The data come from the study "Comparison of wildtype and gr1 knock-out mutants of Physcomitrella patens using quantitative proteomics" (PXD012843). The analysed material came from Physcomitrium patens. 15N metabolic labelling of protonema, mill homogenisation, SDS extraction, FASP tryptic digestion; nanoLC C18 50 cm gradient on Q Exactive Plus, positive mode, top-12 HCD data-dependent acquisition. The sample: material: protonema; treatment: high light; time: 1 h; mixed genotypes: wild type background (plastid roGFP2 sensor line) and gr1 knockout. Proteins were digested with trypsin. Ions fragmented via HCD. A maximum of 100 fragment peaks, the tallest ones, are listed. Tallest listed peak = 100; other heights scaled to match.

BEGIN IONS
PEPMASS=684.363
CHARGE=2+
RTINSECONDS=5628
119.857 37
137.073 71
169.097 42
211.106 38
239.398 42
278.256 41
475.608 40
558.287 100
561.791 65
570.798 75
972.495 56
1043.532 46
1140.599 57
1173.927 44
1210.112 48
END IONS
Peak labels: 169.097 is int(PA); 211.106 is b2-NH3; 558.287 is y5; 561.791 is y11-H2O++; 570.798 is y11++; 972.495 is y9; 1043.532 is y10; 1140.599 is y11
Top hit: INPATELAPAENK
Est. probability: 0.90
PTMs: none; Monoisotopic mass: 1366.7092 Da; Intensity explained: 60%; Bond coverage: 4 of 12; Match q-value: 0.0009; Precursor neutral mass: 1366.711 Da; Order taken from the database: I1-N2, T5-A8, P9-K13